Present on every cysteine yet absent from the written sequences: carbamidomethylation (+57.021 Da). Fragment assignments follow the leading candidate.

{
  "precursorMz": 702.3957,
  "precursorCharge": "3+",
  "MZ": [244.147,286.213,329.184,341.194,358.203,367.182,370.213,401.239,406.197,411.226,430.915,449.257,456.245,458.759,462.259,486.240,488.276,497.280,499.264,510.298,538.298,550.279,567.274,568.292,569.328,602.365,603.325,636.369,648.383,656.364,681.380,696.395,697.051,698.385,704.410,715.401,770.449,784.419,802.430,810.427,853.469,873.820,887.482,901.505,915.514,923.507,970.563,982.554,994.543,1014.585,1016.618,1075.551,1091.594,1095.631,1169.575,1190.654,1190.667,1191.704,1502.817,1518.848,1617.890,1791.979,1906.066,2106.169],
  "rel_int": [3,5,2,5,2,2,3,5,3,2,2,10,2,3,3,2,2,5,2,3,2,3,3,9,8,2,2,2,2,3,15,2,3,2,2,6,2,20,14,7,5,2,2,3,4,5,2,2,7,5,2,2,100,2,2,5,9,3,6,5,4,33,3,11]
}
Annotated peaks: y5 at 568.292, y6 +I at 681.380, y6^2 at 341.194, y7 +E at 810.427, y8 +L at 923.507, y8^2 at 462.259, y9 +A at 994.543, y10 +P at 1091.594, y11 +V at 1190.667, y14 +QSI at 1518.848, y15 +V at 1617.890, y17 +SS at 1791.979, b3 +K[Lactyl]IS at 401.239, b4 +S at 488.276, b6 +VQ at 715.401, b6^2 at 358.203, b7 +S at 802.430, b8 +I at 915.514, b9 +V at 1014.585, b12^2 +PAL at 648.383, y17-18^2 at 887.482, b5-18 at 569.328, b7-18 at 784.419, b8-18^2 at 449.257, b16-17^2 at 853.469, a2 at 286.213, precursor-18^3 at 696.395, QSI internal at 329.184, PALE internal at 411.226
Suggested sequence: K[Lactyl]ISSVQSIVPALEIANAHR, probability 0.85
PTMs: lactylation on K1 | Monoisotopic mass: 2104.1641 Da | Precursor mass error: +0.6 ppm | Intensity explained: 75% | Protein: 60 kDa heat shock protein, mitochondrial (Hspd1, P63038) | Position in protein: 250-268

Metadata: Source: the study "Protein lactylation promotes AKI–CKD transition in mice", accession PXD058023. Derived from Mus musculus. Conditions of this sample: material: kidney. The protease here was trypsin. Spectrometer: timsTOF Pro. Where isotope peaks gave a fragment's charge, it was converted to its singly charged m/z.